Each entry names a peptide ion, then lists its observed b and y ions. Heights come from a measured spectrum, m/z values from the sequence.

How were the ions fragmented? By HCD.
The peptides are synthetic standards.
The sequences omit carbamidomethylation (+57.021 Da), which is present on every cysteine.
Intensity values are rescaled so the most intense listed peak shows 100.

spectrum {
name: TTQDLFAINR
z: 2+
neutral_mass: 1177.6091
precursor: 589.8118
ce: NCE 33
pic 203.103 / 29 "b2"
pic 289.162 / 25 "y2"
pic 310.679 / 3 "y5^2"
pic 331.161 / 3 "b3"
pic 402.246 / 29 "y3"
pic 446.188 / 17 "b4"
pic 473.283 / 78 "y4"
pic 488.764 / 2 "y8^2"
pic 620.352 / 100 "y5"
pic 733.436 / 47 "y6"
pic 848.462 / 68 "y7"
pic 976.521 / 46 "y8"
pic 1077.569 / 2 "y9"
}

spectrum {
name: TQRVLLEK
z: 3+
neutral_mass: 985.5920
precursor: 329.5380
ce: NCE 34
pic 147.113 / 100 "y1"
pic 193.611 / 11 "b3^2"
pic 230.114 / 8 "b2"
pic 276.155 / 40 "y2"
pic 379.250 / 6 "y6^2"
pic 386.215 / 49 "b3"
pic 389.239 / 31 "y3"
pic 443.279 / 12 "y7^2"
pic 485.283 / 18 "b4"
pic 502.324 / 9 "y4"
pic 598.367 / 12 "b5"
pic 601.392 / 2 "y5"
pic 711.451 / 30 "b6"
}

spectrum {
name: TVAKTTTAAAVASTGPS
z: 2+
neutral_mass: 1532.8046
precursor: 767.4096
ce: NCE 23
pic 201.123 / 5 "b2"
pic 203.103 / 100 "y2"
pic 260.124 / 55 "y3"
pic 272.160 / 2 "b3"
pic 361.172 / 32 "y4"
pic 400.255 / 2 "b4"
pic 423.240 / 1 "b9^2"
pic 448.204 / 38 "y5"
pic 458.759 / 11 "b10^2"
pic 501.303 / 2 "b5"
pic 508.293 / 25 "b11^2"
pic 519.241 / 51 "y6"
pic 543.811 / 24 "b12^2"
pic 587.327 / 8 "b13^2"
pic 602.351 / 4 "b6"
pic 618.309 / 18 "y7"
pic 666.362 / 2 "b15^2"
pic 667.352 / 6 "y15^2"
pic 689.346 / 12 "y8"
pic 703.398 / 5 "b7"
pic 760.384 / 8 "y9"
pic 774.436 / 11 "b8"
pic 831.421 / 4 "y10"
pic 845.473 / 13 "b9"
pic 916.510 / 21 "b10"
pic 932.468 / 2 "y11"
pic 1015.578 / 36 "b11"
pic 1086.615 / 26 "b12"
pic 1173.647 / 13 "b13"
pic 1274.695 / 13 "b14"
pic 1331.717 / 21 "b15"
pic 1333.696 / 2 "y15"
}

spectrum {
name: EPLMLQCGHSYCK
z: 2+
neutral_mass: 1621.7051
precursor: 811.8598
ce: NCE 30
pic 147.113 / 18 "y1"
pic 227.103 / 14 "b2"
pic 307.143 / 61 "y2"
pic 340.187 / 15 "b3"
pic 470.207 / 25 "y3"
pic 471.227 / 25 "b4"
pic 557.239 / 49 "y4"
pic 576.750 / 7 "y9^2"
pic 584.311 / 5 "b5"
pic 642.270 / 31 "y10^2"
pic 698.812 / 8 "y11^2"
pic 747.339 / 36 "y12^2"
pic 751.319 / 49 "y6"
pic 911.350 / 96 "y7"
pic 1039.408 / 77 "y8"
pic 1152.492 / 100 "y9"
pic 1153.513 / 42 "b10"
pic 1283.533 / 55 "y10"
pic 1396.617 / 20 "y11"
}

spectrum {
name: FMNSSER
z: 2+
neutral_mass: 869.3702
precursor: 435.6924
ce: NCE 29
pic 175.119 / 19 "y1"
pic 279.116 / 9 "b2"
pic 304.162 / 1 "y2"
pic 391.194 / 5 "y3"
pic 478.226 / 17 "y4"
pic 592.269 / 100 "y5"
pic 723.309 / 26 "y6"
}

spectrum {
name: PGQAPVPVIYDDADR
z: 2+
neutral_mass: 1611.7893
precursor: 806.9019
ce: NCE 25
pic 155.081 / 1 "b2"
pic 175.119 / 4 "y1"
pic 283.140 / 37 "b3"
pic 354.177 / 61 "b4"
pic 361.183 / 5 "y3"
pic 451.230 / 6 "b5"
pic 476.210 / 5 "y4"
pic 532.256 / 6 "y9^2"
pic 550.298 / 26 "b6"
pic 591.237 / 2 "y5"
pic 630.317 / 3 "y11^2"
pic 729.865 / 2 "y13^2"
pic 746.420 / 4 "b8"
pic 754.300 / 7 "y6"
pic 758.376 / 2 "y14^2"
pic 859.504 / 3 "b9"
pic 867.384 / 8 "y7"
pic 966.453 / 2 "y8"
pic 1063.505 / 62 "y9"
pic 1137.594 / 2 "b11"
pic 1162.574 / 5 "y10"
pic 1252.621 / 2 "b12"
pic 1259.627 / 100 "y11"
pic 1330.664 / 18 "y12"
pic 1438.685 / 2 "b14"
pic 1515.744 / 2 "y14"
}

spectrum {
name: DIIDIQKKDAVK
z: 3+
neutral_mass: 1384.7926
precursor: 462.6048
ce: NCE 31
pic 147.113 / 14 "y1"
pic 229.118 / 23 "b2"
pic 246.181 / 2 "y2"
pic 317.218 / 5 "y3"
pic 342.202 / 3 "b3"
pic 408.751 / 3 "y7^2"
pic 432.245 / 3 "y4"
pic 465.293 / 24 "y8^2"
pic 522.806 / 39 "y9^2"
pic 560.340 / 6 "y5"
pic 579.348 / 100 "y10^2"
pic 688.435 / 7 "y6"
pic 816.494 / 4 "y7"
pic 929.578 / 2 "y8"
pic 1044.605 / 1 "y9"
}

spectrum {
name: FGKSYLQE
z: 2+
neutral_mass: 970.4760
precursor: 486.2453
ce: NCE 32
pic 148.060 / 100 "y1"
pic 205.097 / 12 "b2"
pic 276.119 / 26 "y2"
pic 333.192 / 22 "b3"
pic 348.689 / 9 "b6^2"
pic 384.200 / 11 "y6^2"
pic 389.203 / 5 "y3"
pic 412.719 / 4 "b7^2"
pic 420.224 / 21 "b4"
pic 552.266 / 1 "y4"
pic 583.287 / 76 "b5"
pic 696.372 / 92 "b6"
pic 767.393 / 9 "y6"
pic 824.430 / 36 "b7"
}

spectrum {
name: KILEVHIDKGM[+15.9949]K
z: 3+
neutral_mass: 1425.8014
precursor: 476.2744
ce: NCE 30
pic 147.113 / 14 "y1"
pic 240.136 / 1 "y4^2"
pic 242.186 / 5 "b2"
pic 294.148 / 3 "y2"
pic 351.170 / 10 "y3"
pic 354.191 / 9 "y6^2"
pic 355.270 / 1 "b3"
pic 360.724 / 14 "b6^2"
pic 417.266 / 1 "b7^2"
pic 422.721 / 24 "y7^2"
pic 472.255 / 35 "y8^2"
pic 474.779 / 4 "b8^2"
pic 479.265 / 23 "y4"
pic 484.313 / 5 "b4"
pic 536.776 / 16 "y9^2"
pic 538.827 / 1 "b9^2"
pic 583.381 / 11 "b5"
pic 593.318 / 100 "y10^2"
pic 594.292 / 32 "y5"
pic 640.855 / 11 "b11^2"
pic 649.860 / 68 "y11^2"
pic 707.376 / 30 "y6"
pic 720.440 / 9 "b6"
pic 844.435 / 12 "y7"
pic 943.503 / 3 "y8"
pic 948.551 / 2 "b8"
pic 1072.546 / 3 "y9"
}

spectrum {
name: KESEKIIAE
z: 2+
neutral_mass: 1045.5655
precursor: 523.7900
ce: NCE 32
pic 148.060 / 62 "y1"
pic 219.098 / 100 "y2"
pic 258.145 / 15 "b2"
pic 332.182 / 11 "y3"
pic 345.177 / 12 "b3"
pic 358.203 / 15 "b6^2"
pic 414.745 / 16 "b7^2"
pic 450.263 / 9 "b8^2"
pic 474.219 / 22 "b4"
pic 573.361 / 7 "y5"
pic 602.314 / 42 "b5"
pic 715.398 / 62 "b6"
pic 789.435 / 40 "y7"
pic 828.483 / 51 "b7"
pic 899.520 / 12 "b8"
pic 918.478 / 27 "y8"
}

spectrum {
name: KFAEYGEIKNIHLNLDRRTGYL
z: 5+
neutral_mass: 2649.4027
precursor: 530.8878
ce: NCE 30
pic 132.102 / 100 "y1"
pic 383.222 / 43 "y6^2"
pic 453.249 / 13 "y11^3"
pic 476.250 / 25 "b4"
pic 490.944 / 10 "y12^3"
pic 554.299 / 29 "y9^2"
pic 571.657 / 40 "y14^3"
pic 609.351 / 30 "y15^3"
pic 610.841 / 68 "y10^2"
pic 647.346 / 10 "b11^2"
pic 652.366 / 16 "y16^3"
pic 671.373 / 100 "y17^3"
pic 679.370 / 21 "y11^2"
pic 725.727 / 57 "y18^3"
pic 768.741 / 30 "y19^3"
pic 792.420 / 30 "y20^3"
pic 792.934 / 30 "y13^2"
pic 829.438 / 29 "b14^2"
pic 856.981 / 11 "y14^2"
}